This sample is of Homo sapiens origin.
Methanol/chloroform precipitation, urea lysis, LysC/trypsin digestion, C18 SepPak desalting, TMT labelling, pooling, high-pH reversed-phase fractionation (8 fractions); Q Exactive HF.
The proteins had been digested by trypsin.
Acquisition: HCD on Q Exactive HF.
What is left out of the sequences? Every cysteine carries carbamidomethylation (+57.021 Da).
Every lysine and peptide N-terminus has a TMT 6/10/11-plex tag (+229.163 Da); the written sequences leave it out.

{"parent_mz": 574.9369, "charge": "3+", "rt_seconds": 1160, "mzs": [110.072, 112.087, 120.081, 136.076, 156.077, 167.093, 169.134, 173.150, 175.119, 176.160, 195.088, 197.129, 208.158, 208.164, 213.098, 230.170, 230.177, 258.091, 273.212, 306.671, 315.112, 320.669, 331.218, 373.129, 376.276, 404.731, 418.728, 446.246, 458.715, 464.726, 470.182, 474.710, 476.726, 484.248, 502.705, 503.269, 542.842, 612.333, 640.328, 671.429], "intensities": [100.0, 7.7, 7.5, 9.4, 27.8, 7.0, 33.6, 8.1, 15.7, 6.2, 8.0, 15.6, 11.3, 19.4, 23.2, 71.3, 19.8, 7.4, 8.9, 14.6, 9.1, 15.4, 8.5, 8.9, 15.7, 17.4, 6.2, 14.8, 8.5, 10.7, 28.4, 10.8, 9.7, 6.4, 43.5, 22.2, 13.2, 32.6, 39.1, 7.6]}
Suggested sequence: TDGHPVMAAGSPCGH (99%)
Modified residues: only the fixed ones
Elemental formula: C68[13C]4H112N21[15N]O23S2
Theoretical neutral mass: 1721.7817 Da
Mass error: +4.2 ppm
Intensity explained: 64%
Bonds covered: 10 of 14
Protein: WD repeat-containing protein 36 (WDR36, Q8NI36)
Species: Homo sapiens
Observed mass: 1721.789 Da
Peptide ends: one end was not made by the enzyme
Peak assignments: 110.07: immonium H, 156.08: y1, 169.13: int PV-28, 195.09: y2-18, 197.13: int PV, 213.10: y2, 230.17: tag ion, 258.09: int PC, 315.11: int PCG, 320.67: b4^2, 331.22: b1, 373.13: y3, 418.73: b6^2, 446.25: b2, 470.18: y4, 484.25: b7^2, 503.27: b3, 612.33: a4, 640.33: b4